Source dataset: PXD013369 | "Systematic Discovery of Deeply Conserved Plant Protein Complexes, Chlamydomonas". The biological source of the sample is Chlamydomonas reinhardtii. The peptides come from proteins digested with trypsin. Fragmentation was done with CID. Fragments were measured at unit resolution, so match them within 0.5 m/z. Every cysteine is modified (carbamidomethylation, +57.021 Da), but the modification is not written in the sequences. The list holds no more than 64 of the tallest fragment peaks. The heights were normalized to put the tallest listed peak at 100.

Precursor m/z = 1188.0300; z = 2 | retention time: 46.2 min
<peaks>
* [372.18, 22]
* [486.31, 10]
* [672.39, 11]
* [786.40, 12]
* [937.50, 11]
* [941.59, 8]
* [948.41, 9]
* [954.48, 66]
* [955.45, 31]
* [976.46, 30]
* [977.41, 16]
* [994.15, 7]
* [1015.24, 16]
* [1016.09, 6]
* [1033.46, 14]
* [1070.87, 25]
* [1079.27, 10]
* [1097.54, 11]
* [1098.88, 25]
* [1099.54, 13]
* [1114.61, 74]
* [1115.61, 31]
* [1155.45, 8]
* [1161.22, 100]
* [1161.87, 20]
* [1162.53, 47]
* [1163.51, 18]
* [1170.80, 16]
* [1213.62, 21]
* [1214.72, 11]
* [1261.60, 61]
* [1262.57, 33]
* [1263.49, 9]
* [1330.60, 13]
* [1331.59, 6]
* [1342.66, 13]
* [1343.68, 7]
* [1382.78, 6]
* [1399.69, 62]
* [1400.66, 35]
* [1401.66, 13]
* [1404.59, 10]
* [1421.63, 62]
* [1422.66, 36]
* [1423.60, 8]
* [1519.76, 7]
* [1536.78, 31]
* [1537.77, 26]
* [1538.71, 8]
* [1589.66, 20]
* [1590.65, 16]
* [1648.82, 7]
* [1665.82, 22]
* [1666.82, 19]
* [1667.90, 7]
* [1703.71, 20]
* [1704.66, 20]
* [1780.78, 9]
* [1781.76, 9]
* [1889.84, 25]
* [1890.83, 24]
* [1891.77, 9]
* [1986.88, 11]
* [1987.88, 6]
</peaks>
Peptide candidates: {"AFQFTDEHGEVCPANWNPGAK": "99%"}
Molecular formula: C105H147N29O33S | Calculated monoisotopic mass: 2374.0437 Da | Precursor mass error: +0.7 ppm | Backbone bonds with an ion: 15 of 20 | Protein match: Peroxiredoxin (CHLRE_02g114600v5, A8I2V3) | Species: Chlamydomonas reinhardtii | Observed mass: 2374.045 Da | Residues the ladder does not order: A1-F2, P13-A14, P18-K21
Marked peaks: 372.18 (y4), 486.31 (y5), 672.39 (y6), 786.40 (y7), 937.50 (y9-NH3), 941.59 (y17++), 948.41 (a8), 954.48 (y9), 955.45 (y9 13C), 976.46 (b8), 977.41 (b8 13C), 1015.24 (y18++), 1033.46 (b9), 1079.27 (y19++), 1097.54 (y10-NH3), 1114.61 (y10), 1115.61 (y10 13C), 1162.53 (b10), 1163.51 (b10 13C), 1213.62 (y11), 1214.72 (y11 13C), 1261.60 (b11), 1262.57 (b11 13C), 1342.66 (y12), 1343.68 (y12 13C), 1382.78 (y13-NH3), 1399.69 (y13), 1400.66 (y13 13C), 1404.59 (b12-NH3), 1421.63 (b12), 1422.66 (b12 13C), 1519.76 (y14-NH3), 1536.78 (y14), 1537.77 (y14 13C), 1589.66 (b14), 1590.65 (b14 13C), 1648.82 (y15-NH3), 1665.82 (y15), 1666.82 (y15 13C), 1703.71 (b15), 1704.66 (b15 13C), 1780.78 (y16), 1781.76 (y16 13C), 1889.84 (b16), 1890.83 (b16 13C), 1986.88 (b17-NH3), 1987.88 (b17-NH3 13C)